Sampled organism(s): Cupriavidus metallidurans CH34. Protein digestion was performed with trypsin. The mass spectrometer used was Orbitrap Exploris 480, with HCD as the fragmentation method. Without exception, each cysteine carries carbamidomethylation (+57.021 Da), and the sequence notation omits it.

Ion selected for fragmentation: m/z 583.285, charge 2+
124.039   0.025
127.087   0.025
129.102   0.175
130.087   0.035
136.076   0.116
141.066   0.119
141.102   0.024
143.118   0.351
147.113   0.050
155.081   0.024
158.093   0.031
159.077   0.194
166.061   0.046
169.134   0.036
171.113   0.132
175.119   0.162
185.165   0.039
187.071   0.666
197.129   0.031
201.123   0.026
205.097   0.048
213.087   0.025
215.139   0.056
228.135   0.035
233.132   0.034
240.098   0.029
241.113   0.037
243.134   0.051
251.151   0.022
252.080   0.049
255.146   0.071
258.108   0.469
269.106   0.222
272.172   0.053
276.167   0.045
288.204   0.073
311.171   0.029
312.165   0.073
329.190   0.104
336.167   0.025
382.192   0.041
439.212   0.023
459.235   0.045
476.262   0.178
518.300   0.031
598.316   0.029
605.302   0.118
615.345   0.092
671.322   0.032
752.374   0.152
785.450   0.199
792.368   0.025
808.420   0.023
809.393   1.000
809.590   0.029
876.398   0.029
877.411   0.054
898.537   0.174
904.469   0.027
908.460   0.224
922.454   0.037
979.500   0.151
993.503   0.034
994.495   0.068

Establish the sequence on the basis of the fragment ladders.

The neutral mass is 1164.555 Da for the 2+ precursor at m/z 583.285.

y ions, from the C-terminus, starting at water plus a proton (19.018):
y1 175.119: +156.101 = R
y2 272.172: +97.053 = P
y3 329.190: +57.018 = G
y4 476.262: +147.072 = F
y5 605.302: +129.040 = E
y6 752.374: +147.072 = F
y7 809.393: +57.019 = G
y8 908.460: +99.067 = V
y9 979.500: +71.040 = A
Delta (MH+ - last y): 186.06 = a gap that fits W, or A + D, or E + G (order open)

Series: b; read from: N-terminus; start: a proton (1.007):
b 187.071: +186.064 = a gap that fits W, or A + D, or E + G (order open)
b 258.108: +71.037 = A

What the steps support is {186.064}AVGFEFGPR; they leave the rest open.

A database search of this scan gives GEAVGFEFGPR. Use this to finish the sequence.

186.064 = GE (calculated 186.064)
Peptide mass: 1164.556 Da (calculated).

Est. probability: 0.99
Explained peaks: 127.087 is int. GP-CO; 143.118 is int. AV-CO; 155.081 is int. GP; 158.093 is y1-NH3; 159.077 is a2; 171.113 is int. AV; 175.119 is y1; 187.071 is b2; 205.097 is int. GF; 228.135 is int. AVG; 240.098 is b3-H2O; 255.146 is y2-NH3; 258.108 is b3; 272.172 is y2; 312.165 is y3-NH3; 329.190 is y3; 459.235 is y4-NH3; 476.262 is y4; 605.302 is y5; 752.374 is y6; 792.368 is y7-NH3; 809.393 is y7; 908.460 is y8; 979.500 is y9